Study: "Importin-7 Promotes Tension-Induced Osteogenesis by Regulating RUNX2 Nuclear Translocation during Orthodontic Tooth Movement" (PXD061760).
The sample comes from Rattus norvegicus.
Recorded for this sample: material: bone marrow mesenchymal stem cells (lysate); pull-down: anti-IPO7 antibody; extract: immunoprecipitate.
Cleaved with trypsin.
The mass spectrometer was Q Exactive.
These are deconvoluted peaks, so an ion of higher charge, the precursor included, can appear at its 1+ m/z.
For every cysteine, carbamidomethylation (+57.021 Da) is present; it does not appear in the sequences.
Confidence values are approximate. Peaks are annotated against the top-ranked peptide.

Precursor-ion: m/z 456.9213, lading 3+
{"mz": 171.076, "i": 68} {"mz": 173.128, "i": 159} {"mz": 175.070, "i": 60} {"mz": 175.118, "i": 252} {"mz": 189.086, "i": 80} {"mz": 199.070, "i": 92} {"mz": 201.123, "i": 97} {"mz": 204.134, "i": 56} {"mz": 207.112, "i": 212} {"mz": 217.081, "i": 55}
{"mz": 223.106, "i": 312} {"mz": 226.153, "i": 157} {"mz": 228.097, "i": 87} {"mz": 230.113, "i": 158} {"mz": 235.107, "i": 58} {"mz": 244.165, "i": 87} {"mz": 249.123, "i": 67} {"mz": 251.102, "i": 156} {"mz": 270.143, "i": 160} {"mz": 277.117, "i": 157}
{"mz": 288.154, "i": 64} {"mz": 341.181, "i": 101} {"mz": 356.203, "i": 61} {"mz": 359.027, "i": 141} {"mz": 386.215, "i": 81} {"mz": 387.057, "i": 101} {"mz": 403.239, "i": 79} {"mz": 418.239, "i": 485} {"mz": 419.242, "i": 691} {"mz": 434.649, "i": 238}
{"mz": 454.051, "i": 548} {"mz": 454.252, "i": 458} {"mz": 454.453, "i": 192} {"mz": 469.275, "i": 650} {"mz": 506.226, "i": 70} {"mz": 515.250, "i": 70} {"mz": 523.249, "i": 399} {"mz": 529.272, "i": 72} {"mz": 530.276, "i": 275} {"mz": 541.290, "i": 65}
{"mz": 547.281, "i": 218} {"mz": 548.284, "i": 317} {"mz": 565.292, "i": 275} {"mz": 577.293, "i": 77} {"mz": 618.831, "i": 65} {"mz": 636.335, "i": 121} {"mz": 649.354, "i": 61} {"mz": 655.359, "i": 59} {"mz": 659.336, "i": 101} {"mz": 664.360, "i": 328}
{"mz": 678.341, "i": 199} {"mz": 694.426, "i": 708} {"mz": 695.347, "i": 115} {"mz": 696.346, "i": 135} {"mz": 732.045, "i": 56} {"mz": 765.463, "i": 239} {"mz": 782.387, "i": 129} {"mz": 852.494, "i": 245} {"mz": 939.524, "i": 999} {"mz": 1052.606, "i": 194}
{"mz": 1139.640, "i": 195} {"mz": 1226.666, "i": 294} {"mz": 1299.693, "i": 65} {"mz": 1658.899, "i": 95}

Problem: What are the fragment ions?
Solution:
204.134: y_2
230.113: b_3
270.143: internal-SSI-H2O
288.154: internal-SSI
418.239: y_9-NH3(2+)
469.275: y_5
649.354: y_14(2+)
694.426: y_7
765.463: y_8
852.494: y_9
939.524: y_10
1052.606: y_11
1139.640: y_12
1226.666: y_13

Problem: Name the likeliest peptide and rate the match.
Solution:
1. AASSISSAPKPPAGK 99%

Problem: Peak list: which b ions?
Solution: b3.

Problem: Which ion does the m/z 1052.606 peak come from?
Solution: Peak m/z 1052.606 -> y_11: the last 11 residues (ISSAPKPPAGK), charge 1+.

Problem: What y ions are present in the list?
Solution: y2, y5, y7, y8, y9, y10, y11, y12, y13 and y14.